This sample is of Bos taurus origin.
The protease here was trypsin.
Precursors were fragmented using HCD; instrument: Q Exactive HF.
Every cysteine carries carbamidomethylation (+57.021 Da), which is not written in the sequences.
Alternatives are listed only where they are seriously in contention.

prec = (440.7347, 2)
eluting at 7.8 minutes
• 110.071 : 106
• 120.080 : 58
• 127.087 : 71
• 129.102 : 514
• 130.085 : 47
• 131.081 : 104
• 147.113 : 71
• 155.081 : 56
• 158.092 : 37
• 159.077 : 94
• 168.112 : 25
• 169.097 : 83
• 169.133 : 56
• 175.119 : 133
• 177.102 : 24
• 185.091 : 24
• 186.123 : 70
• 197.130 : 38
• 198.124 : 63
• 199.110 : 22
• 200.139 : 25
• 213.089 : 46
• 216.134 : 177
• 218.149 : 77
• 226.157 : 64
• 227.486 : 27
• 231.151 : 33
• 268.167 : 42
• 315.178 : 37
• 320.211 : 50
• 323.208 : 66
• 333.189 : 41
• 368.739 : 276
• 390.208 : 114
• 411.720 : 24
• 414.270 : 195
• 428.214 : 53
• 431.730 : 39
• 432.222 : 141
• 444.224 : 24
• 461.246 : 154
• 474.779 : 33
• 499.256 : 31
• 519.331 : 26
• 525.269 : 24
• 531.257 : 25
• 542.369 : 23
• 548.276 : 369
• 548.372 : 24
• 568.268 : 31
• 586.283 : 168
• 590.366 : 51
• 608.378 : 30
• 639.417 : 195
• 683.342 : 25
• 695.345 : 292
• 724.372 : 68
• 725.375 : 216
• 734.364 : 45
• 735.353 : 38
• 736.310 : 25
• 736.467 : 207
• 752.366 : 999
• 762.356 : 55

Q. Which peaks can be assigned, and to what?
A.
ion	m/z
imm(F)	120.080
internal-SA-CO	131.081
y1-NH3	158.092
internal-SA	159.077
b2-H2O	168.112
b2-NH3	169.097
y1	175.119
b2	186.123
b3-H2O	315.178
b3	333.189
y4	390.208
precursor-H2O++	431.730
precursor-NH3++	432.222
y5	461.246
b6-NH3	531.257
b6	548.276
y7	695.345
y8	752.366

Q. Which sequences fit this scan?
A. KGFSAGSAR [99%]

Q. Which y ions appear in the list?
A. y1, y4, y5, y7 and y8.

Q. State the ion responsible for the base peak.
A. For m/z 752.366, the assignment is y8: the last 8 residues (GFSAGSAR), charge 1+.

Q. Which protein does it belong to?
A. KRT6A protein (KRT6A, A4FV94), residues 15 to 23; it is shared, with other genes numbering 1.

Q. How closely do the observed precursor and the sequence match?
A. The computed m/z is 440.7354; the error is therefore -1.6 ppm.